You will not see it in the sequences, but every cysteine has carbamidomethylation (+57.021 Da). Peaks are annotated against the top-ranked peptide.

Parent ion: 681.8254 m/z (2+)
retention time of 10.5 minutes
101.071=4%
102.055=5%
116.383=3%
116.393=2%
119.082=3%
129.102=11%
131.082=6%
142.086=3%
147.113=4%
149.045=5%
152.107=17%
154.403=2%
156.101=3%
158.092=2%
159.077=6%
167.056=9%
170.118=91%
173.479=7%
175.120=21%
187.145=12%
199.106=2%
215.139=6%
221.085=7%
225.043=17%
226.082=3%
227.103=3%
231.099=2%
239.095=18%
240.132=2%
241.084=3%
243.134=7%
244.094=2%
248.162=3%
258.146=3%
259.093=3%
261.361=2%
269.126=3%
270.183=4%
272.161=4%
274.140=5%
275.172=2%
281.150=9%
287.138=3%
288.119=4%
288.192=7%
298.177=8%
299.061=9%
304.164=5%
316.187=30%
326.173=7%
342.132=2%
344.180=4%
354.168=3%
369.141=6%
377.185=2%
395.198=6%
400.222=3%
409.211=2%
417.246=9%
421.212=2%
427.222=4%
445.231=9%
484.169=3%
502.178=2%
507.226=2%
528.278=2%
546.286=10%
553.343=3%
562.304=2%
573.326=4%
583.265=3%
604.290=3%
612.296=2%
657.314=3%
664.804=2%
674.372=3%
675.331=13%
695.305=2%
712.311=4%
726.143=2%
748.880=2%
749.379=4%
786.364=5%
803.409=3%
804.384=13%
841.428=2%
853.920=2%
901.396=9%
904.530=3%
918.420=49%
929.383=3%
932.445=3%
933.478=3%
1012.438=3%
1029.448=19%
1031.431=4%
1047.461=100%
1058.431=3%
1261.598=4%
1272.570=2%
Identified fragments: 1047.461 = y8, 918.420 = y7, 316.187 = b2, 175.120 = y1, 1029.448 = y8-18, 675.331 = y5, 804.384 = y6, 546.286 = y4, 901.396 = y7-17, 417.246 = y3, 445.231 = b3, 298.177 = b2-18, 243.134 = int. EL, 288.192 = a2, 326.173 = int. K(hib)E-18, 215.139 = int. EL-28, 102.055 = immonium E, 304.164 = y2, 786.364 = y6-18, 427.222 = b3-18, 1261.598 = y9, 344.180 = int. K(hib)E, 259.093 = int. EE, 657.314 = y5-18, 241.084 = int. EE-18, 287.138 = y2-17, 400.222 = y3-17, 226.082 = int. EN-18, 929.383 = b7-17, 502.178 = int. ENEE, 244.094 = int. EN, 231.099 = int. EE-28, 158.092 = y1-17, 528.278 = y4-18
Putative peptide: TK(hib)ENEEELER - highly likely, 90%
Modifications: hydroxyisobutyrylation on K2 | Theoretical neutral mass: 1361.6311 Da | Share of listed intensity explained: 50% | Cleavages seen: 9 of 9 | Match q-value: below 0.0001 | Neutral mass: 1361.636 Da | Order not shown by the fragments: none

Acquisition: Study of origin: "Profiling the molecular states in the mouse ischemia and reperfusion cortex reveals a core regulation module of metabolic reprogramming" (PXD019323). Organism of origin: Mus musculus. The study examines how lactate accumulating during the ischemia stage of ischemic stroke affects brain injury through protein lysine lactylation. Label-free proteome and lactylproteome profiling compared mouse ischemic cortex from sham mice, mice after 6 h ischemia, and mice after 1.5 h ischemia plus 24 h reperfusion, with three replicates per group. Brain tissue lysed in 8 M urea, reduced, alkylated, trypsin digested; lactylpeptides enriched with pan anti-lactyllysine antibody beads; nanoLC (EASY-nLC 1000, 15 cm C18) on Q Exactive Plus, DDA top 12. The digesting enzyme was trypsin. Run on Q Exactive Plus, fragmented with HCD.